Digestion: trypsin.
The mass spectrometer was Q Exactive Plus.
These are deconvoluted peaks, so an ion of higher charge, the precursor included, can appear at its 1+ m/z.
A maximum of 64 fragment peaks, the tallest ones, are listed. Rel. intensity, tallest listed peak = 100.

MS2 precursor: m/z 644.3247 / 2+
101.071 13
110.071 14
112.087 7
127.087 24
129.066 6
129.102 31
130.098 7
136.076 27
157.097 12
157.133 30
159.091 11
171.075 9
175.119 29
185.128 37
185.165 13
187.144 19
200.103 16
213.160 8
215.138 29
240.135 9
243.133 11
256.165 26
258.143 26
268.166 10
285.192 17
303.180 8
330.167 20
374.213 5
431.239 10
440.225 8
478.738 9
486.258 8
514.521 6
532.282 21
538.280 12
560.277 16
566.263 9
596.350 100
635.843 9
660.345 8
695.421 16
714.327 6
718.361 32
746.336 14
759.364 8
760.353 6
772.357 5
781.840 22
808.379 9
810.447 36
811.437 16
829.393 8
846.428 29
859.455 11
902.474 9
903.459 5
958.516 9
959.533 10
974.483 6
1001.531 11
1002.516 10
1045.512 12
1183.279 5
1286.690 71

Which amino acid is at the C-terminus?
R (arginine).

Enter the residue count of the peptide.
Residues: 10.

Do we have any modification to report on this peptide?
No, none to report.

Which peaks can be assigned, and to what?
175.119 is y1 +R | 303.180 is y2 +Q | 431.239 is y3 +Q | 532.282 is y4 +T | 718.361 is y5 +W | 846.428 is y6 +Q | 974.483 is y7 +Q | 1045.512 is y8 +A | 243.133 is b2 +EL | 829.393 is y6-NH3 | 478.738 is y7-H2O++ | 215.138 is a2 | 101.071 is imm Q | 112.087 is imm R-NH3 | 159.091 is imm W

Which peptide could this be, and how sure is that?
ELAQQWTQQR
Estimated probability: 0.99

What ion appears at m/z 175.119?
You are looking at y1 at m/z 175.119, which corresponds to the last residue (R), charge 1+.

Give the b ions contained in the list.
b2.